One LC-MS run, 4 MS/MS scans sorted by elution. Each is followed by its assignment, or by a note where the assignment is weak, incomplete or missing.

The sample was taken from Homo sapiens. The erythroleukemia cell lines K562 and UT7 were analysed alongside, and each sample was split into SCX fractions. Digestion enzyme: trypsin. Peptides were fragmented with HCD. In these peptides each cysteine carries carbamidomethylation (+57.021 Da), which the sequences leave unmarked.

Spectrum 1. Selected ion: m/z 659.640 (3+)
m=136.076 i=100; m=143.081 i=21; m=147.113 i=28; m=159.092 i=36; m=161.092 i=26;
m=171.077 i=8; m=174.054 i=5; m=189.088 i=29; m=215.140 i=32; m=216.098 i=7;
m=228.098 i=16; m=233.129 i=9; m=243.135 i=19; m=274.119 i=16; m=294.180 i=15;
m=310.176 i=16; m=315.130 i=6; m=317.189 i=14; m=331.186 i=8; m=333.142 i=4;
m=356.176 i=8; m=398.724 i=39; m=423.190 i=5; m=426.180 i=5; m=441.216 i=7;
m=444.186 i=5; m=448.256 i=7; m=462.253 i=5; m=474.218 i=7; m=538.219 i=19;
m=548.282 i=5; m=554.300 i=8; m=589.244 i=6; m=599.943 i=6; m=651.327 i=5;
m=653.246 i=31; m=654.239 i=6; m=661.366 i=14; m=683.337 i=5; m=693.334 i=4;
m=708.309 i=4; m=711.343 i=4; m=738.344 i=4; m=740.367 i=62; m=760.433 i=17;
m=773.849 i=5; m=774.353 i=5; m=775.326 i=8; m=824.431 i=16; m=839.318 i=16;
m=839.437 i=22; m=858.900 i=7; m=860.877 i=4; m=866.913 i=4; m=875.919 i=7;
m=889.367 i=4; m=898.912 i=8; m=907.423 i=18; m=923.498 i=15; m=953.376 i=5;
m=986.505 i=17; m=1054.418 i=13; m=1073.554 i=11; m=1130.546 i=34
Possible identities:
#1 MQ[Deamidated]NQRSTGSFVGELMYK (45%)
#2 MQN[Deamidated]QRSTGSFVGELMYK (20%)
#3 MQNQ[Deamidated]RSTGSFVGELMYK (15%)
#4 MQNQRSTGSFVGELMYK at M+1 (10%)
Fragment matches under the best match: {"imm(Y)": 136.08, "y1": 147.11, "y2": 310.18, "int STGS": 333.14, "y3": 441.22, "b8-NH3++": 444.19, "y4": 554.30, "y5": 683.34, "y6": 740.37, "y7": 839.44, "y8": 986.51, "y9": 1073.55, "y10": 1130.55}
Likely interfering peptide: YPIEHGIITNWDDM[Oxidation]EK (3+, m/z 659.64): y3 423.19, y4 538.22, y5 653.25, y6 839.32, b8 923.50, y8 1054.42

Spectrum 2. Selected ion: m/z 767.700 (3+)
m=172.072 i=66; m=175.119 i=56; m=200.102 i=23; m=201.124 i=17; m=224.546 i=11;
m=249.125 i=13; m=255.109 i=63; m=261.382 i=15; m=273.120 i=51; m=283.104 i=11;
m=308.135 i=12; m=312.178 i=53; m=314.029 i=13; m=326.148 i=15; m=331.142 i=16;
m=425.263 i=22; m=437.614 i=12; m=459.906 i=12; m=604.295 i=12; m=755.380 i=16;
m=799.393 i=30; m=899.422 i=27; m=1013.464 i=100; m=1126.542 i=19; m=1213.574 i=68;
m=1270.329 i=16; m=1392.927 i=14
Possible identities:
#1 GNTATQMAQ[Deamidated]ALSLNTEEDIHR (85%)
#2 GNTATQMAQALSLNTEEDIHR at M+1 (5%)
The 1 Da shift has two readings: isotope or deamidation.
Fragment matches under the best match: {"b2": 172.07, "y1": 175.12, "int LS": 201.12, "b3-H2O": 255.11, "b3": 273.12, "y2": 312.18, "b4-H2O": 326.15, "int QMA": 331.14, "y3": 425.26, "y14++": 799.39, "y7": 899.42, "y8": 1013.46, "y9": 1126.54, "y10": 1213.57}

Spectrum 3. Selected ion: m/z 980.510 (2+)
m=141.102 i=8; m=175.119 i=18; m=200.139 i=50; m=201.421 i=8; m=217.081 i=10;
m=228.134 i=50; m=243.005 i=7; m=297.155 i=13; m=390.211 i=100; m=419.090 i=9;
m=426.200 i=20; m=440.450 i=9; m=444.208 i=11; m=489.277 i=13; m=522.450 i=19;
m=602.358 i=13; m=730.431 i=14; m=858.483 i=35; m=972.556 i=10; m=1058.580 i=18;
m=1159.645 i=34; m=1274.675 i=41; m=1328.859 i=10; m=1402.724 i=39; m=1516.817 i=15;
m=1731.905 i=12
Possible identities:
#1 NLSELQDTSLQQLVSQR at M+1 (90%)
Fragment matches: {"y1": 175.12, "a2": 200.14, "int SE": 217.08, "b2": 228.13, "b3-H2O": 297.16, "y3": 390.21, "b4-H2O": 426.20, "b4": 444.21, "y4": 489.28, "y5": 602.36, "y6": 730.43, "y7": 858.48, "y9": 1058.58, "y10": 1159.65, "y11": 1274.68, "y12": 1402.72, "y15": 1731.91}

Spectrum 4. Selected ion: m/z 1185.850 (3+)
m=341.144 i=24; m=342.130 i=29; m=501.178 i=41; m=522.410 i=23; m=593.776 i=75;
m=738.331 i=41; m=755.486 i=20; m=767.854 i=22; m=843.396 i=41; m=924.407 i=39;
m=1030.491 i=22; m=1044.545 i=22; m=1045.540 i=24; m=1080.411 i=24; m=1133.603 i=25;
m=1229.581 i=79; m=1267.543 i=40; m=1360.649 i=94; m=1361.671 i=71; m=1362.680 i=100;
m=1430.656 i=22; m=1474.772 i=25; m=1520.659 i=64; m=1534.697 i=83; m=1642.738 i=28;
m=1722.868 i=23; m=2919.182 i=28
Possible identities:
#1 RVETNQDWSLMCPNECPGLDEVWGEEFEK at M+1 (90%)
Fragment matches: {"int PNE": 341.14, "int CPNE": 501.18, "y6": 738.33, "y13++": 767.85, "b7": 843.40, "y7": 924.41, "b10": 1229.58, "y10": 1267.54, "b11": 1360.65, "b12": 1520.66, "y13": 1534.70}